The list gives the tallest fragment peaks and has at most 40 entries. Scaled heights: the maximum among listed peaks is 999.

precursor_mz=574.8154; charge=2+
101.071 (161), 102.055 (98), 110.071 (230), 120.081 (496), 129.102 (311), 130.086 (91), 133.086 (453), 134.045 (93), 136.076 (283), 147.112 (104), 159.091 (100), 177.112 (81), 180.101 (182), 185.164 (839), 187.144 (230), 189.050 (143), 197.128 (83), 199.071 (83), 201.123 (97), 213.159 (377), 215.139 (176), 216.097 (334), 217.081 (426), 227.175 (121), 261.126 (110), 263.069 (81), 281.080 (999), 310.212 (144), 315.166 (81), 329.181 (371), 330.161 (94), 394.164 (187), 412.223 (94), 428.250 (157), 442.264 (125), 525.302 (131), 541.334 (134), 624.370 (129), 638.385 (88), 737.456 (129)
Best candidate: IVSQLLTLM(ox)D
Confidence: almost certain
Modified residues: oxidation on M9 | Molecular formula: C50H89N11O17S | Intensity explained: 48% | Bond coverage: 6 of 9 | Residues whose order the peaks leave open: I1-V2, S3-Q4, L6-T7
Fragment matches: y2 (281.080) | a2 (185.164) | y2-CH4SO (217.081) | b2 (213.159) | internal SQL (329.181) | y3 (394.164) | Q immonium (101.071) | b4 (428.250) | b5 (541.334) | b7-H2O (737.456) | internal SQLL (442.264) | y1 (134.045) | y2-H2O (263.069) | internal VSQ (315.166)

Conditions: Sampled organism(s): Drosophila melanogaster. The protein sample was treated with trypsin for digestion. Instrument and fragmentation method: Q Exactive, HCD.